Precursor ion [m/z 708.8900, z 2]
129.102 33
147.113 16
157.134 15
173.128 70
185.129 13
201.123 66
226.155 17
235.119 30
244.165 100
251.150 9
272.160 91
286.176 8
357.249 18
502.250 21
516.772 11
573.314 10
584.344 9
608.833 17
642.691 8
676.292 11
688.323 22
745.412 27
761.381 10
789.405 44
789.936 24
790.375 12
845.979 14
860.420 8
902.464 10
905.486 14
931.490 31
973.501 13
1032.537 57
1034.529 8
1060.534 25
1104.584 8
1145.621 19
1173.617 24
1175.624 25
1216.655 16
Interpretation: SIAITWGGHHIPK [very high, 99%]
Chemical formula: C66H101N19O16 | Calculated mass: 1415.7674 Da | Mass error: -1.4 ppm | Observed mass: 1415.765 Da | Order not fixed by the main ion series: S1-I2, G7-H10
Fragment matches: 129.102 [y1-H2O]; 147.113 [y1]; 157.134 [IA-CO internal]; 173.128 [a2]; 185.129 [IA internal]; 201.123 [b2]; 226.155 [y2-H2O]; 244.165 [y2]; 251.150 [HI internal]; 272.160 [b3]; 286.176 [AIT internal]; 357.249 [y3]; 516.772 [y9^2+]; 573.314 [y10^2+]; 608.833 [y11^2+]; 745.412 [y7]; 931.490 [y8]; 1032.537 [y9]; 1060.534 [b10]; 1145.621 [y10]; 1173.617 [b11]; 1216.655 [y11]

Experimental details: The sample analysed here came from Homo sapiens. Recorded for this sample: run type: fraction series; strain: Hep3B; material: cells; health: hepatocellular carcinoma; method: Q Exactive, data-dependent LC-MS/MS; fraction: fraction 14. The experiment used HCD for fragmentation.